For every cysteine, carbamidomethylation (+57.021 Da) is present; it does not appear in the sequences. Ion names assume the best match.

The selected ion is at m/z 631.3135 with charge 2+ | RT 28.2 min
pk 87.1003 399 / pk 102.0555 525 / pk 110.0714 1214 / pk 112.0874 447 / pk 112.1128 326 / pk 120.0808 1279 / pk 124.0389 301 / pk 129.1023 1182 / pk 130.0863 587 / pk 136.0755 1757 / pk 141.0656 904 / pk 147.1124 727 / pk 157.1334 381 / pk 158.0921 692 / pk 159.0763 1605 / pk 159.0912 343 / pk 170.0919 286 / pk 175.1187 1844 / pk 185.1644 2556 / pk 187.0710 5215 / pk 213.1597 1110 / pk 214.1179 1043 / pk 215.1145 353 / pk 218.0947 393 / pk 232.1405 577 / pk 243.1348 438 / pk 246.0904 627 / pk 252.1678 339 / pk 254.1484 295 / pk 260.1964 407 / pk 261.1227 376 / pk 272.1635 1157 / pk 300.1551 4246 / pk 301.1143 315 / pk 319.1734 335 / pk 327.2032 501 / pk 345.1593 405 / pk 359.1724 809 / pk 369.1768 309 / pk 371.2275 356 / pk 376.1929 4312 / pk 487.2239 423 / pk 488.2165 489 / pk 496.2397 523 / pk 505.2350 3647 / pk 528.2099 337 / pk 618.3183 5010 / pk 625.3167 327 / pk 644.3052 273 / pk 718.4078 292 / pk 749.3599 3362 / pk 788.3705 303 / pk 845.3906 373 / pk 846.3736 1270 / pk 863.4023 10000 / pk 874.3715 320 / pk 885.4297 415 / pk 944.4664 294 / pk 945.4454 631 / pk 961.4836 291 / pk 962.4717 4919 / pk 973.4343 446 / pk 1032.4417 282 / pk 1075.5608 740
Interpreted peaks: 175.1187 -> y1 +R, 232.1405 -> y2 +G, 319.1734 -> y3 +S, 376.1929 -> y4 +G, 505.2350 -> y5 +E, 618.3183 -> y6 +L, 749.3599 -> y7 +M, 863.4023 -> y8 +N, 962.4717 -> y9 +V, 1075.5608 -> y10 +I, 187.0710 -> b2 +GE, 300.1551 -> b3 +I, 644.3052 -> b6 +VNM, 158.0921 -> y1-NH3, 215.1145 -> y2-NH3, 487.2239 -> y5-H2O, 845.3906 -> y8-H2O, 846.3736 -> y8-NH3, 944.4664 -> y9-H2O, 945.4454 -> y9-NH3, 496.2397 -> b5-NH3, 159.0763 -> a2, 272.1635 -> a3, 185.1644 -> internal-IV-CO, 213.1597 -> internal-IV, 214.1179 -> internal-VN, 218.0947 -> internal-NM-CO, 243.1348 -> internal-EI, 246.0904 -> internal-NM, 327.2032 -> internal-IVN, 345.1593 -> internal-VNM, 359.1724 -> internal-NML, 488.2165 -> internal-NMLE, 102.0555 -> imm. E, 112.0874 -> imm. R-NH3
Candidate sequences:
1. GEIVNMLEGSGR | 99%
Formula: C51H88N16O19S
Calculated monoisotopic mass: 1260.6132 Da
Precursor error: -0.6 ppm
Bonds covered: 10 of 11
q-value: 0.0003
Observed mass: 1260.612 Da
Order not shown by the fragments: G1-E2

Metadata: The digestion used trypsin. The peptide ions were fragmented by HCD; the mass spectrometer was Q Exactive HF.